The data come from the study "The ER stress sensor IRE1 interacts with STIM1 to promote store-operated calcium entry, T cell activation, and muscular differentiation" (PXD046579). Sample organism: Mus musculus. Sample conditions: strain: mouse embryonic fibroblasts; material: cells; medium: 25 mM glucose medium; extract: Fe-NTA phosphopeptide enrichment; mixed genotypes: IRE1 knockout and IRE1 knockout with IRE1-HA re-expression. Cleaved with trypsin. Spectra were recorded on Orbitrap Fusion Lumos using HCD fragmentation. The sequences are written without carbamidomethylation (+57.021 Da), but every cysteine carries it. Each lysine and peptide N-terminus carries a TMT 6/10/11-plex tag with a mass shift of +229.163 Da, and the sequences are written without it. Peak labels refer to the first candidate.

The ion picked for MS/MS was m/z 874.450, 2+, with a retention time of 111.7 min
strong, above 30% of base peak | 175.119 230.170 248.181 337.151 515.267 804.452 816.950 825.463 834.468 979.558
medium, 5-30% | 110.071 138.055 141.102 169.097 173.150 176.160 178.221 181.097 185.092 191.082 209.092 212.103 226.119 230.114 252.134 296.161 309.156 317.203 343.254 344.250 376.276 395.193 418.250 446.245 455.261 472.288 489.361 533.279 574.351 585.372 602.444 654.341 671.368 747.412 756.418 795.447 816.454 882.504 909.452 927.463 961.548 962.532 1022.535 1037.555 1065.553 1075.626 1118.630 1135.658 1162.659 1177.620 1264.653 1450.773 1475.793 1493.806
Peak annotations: y1 = 175.119; tag ion = 230.170; internal-PPAE = 395.193; y4-NH3 = 455.261; y4 = 472.288; b8-H3PO4 2+ = 533.279; y5 = 585.372; b4-H3PO4 = 671.368; prec-H3PO4 2+ = 825.463; y8 = 882.504; y9-H2O = 961.548; y9-NH3 = 962.532; y9 = 979.558; b8-H3PO4 = 1065.553; y11-H2O = 1177.620; y12-H3PO4 = 1264.653; b12-H3PO4 = 1475.793
Suggested sequence: RS(+79.97)ESPPAELPSLR (confidence 90%)
Explained intensity: 39%
Backbone bonds with an ion: 5 of 12
Observed mass: 1746.885 Da
Residues the ladder does not order: R1-S4, P6-E8, P10-L12